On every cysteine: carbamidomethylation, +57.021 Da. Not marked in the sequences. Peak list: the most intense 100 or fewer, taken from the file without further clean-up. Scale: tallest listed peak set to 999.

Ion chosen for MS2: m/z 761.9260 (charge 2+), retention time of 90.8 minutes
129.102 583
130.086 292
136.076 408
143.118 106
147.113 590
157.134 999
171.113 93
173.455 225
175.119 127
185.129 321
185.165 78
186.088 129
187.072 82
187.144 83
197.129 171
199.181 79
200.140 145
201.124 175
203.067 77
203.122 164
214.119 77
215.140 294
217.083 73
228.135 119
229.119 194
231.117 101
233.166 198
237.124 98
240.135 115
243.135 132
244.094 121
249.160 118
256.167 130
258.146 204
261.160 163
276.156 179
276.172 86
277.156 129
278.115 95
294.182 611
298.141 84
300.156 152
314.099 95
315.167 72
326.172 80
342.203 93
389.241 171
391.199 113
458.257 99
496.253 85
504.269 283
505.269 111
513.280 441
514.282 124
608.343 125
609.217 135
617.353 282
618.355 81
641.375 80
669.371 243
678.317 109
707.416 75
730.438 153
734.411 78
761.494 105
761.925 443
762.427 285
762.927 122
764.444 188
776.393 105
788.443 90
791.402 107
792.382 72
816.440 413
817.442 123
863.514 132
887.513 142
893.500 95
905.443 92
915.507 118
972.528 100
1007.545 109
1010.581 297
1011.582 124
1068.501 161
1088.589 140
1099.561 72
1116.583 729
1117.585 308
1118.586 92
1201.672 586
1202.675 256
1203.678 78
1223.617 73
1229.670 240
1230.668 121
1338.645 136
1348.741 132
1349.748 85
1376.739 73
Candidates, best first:
1. RLGADGVFVGSGIFK (confidence 99%)
Mods: none; Calculated mass: 1521.8304 Da; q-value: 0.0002; Order taken from the database: R1-D5, G6-V7, S11-G12
Peaks accounted for: 129.102 = y1-18 | 130.086 = y1-17 | 147.113 = y1 | 240.135 = int(SGI-18) | 244.094 = int(GAD) | 258.146 = int(SGI) | 276.172 = y2-18 | 294.182 = y2 | 315.167 = int(GSGI) | 391.199 = int(FVGS) | 458.257 = b9^2 | 496.253 = b5-17 | 513.280 = b5 | 514.282 = b5 M+1 | 608.343 = y6 | 641.375 = a7 | 669.371 = b7 | 707.416 = y7 | 761.925 = precursor^2 | 762.427 = precursor^2 M+1 | 762.927 = precursor^2 M+2 | 788.443 = a8 | 816.440 = b8 | 817.442 = b8 M+1 | 887.513 = a9 | 915.507 = b9 | 972.528 = b10 | 1088.589 = a12 | 1099.561 = b12-17 | 1116.583 = b12 | 1117.585 = b12 M+1 | 1118.586 = b12 M+2 | 1201.672 = a13 | 1202.675 = a13 M+1 | 1203.678 = a13 M+2 | 1229.670 = b13 | 1230.668 = b13 M+1 | 1348.741 = y14-18 | 1349.748 = y14-18 M+1 | 1376.739 = b14
Likely also present: AIDSENYLLDIEK [z=2] - 185.129 = b2 | 276.156 = y2 | 300.156 = b3 | 389.241 = y3 | 504.269 = y4 | 617.353 = y5 | 730.438 = y6 | 893.500 = y7 | 1007.545 = y8 | 1223.617 = y10 | 1338.645 = y11

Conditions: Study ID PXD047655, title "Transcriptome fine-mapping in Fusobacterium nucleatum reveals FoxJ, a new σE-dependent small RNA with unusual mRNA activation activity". Sample species: Fusobacterium nucleatum subsp. nucleatum ATCC 23726. The proteins were cleaved with trypsin. Instrument = Orbitrap Fusion; fragmentation = HCD.